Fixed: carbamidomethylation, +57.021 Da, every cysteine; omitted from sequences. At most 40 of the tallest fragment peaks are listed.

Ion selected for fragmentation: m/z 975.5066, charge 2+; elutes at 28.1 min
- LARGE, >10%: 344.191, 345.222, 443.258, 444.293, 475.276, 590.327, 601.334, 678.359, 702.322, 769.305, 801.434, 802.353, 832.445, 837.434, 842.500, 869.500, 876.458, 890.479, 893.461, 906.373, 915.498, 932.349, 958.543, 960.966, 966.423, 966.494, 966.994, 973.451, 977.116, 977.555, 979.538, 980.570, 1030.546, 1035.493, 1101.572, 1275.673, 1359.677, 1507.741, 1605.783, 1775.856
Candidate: KSQVFSTAADNQTQVGIR
Probability correct: 0.90
Next best: nothing close
PTMs: none
Monoisotopic mass: 1948.9967 Da
Mass error: +1.0 ppm
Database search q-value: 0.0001
Neutral mass: 1948.999 Da
Order taken from the database: K1-Q3, S6-A8, A9-D10, N11-Q14, G16-R18
Fragment assignments:
344.19  b3
345.22  y3
443.26  b4
444.29  y4
590.33  b5
915.50  y8
966.49  parent-H2O^2+
966.99  parent-NH3^2+
1035.49  b10
1101.57  y10
1507.74  y14
1605.78  b15

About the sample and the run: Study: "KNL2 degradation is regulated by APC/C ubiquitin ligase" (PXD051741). Sampled organism(s): Arabidopsis thaliana. Protein cleavage by trypsin. The instrument was maXis.